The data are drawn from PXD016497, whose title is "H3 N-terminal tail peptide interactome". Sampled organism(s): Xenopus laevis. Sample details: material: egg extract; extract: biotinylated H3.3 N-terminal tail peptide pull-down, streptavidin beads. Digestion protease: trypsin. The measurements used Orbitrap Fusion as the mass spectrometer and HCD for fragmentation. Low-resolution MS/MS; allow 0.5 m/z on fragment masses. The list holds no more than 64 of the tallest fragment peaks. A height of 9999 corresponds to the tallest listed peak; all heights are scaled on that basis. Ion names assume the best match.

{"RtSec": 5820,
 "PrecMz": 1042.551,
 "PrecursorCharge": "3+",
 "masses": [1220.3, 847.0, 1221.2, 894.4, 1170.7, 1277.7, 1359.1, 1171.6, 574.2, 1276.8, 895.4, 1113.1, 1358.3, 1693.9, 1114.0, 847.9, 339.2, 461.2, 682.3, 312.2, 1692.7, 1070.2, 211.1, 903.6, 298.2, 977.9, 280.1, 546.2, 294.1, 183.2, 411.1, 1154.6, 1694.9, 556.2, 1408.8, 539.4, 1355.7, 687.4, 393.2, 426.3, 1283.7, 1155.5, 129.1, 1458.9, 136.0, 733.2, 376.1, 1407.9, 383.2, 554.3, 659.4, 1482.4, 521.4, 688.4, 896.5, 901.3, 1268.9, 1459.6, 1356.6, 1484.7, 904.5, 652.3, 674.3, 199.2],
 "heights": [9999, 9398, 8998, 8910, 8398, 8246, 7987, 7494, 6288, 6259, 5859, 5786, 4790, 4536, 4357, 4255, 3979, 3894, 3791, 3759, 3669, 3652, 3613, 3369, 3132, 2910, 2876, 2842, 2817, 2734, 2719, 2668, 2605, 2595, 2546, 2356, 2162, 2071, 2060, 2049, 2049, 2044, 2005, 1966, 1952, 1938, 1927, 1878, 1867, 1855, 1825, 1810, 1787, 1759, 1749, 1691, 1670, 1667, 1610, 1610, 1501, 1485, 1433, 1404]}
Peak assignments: 426.3 y4, 554.3 y5 +Q, 682.3 y6 +K, 894.4 y8 +PD, 521.4 y9++ +F, 1154.6 y10 +L, 1283.7 y11 +E, 1692.7 y15, 847.0 y15++, 903.6 y16++ +L, 1113.1 y21++, 1170.7 y22++ +D, 1220.3 y23++ +V, 1276.8 y24++ +L, 1358.3 y25++ +Y, 1407.9 y26++ +V, 211.1 b2 +LP, 312.2 b3 +T, 411.1 b4 +V, 574.2 b5 +Y, 687.4 b6 +L, 901.3 b8 +VD, 294.1 b3-H2O, 393.2 b4-H2O, 556.2 b5-H2O, 1277.7 b24-H2O++, 383.2 a4, 546.2 a5, 659.4 a6, 136.0 imm. Y, 895.4 y8 iso1, 1693.9 y15 iso1
Sequence: LPTVYLVDSGGAFLPLQAELFPDKQHGGR
ID confidence: near certain
Chemical formula: C144H221N37O41 | Backbone bonds with an ion: 16 of 28 | Measured neutral mass: 3124.631 Da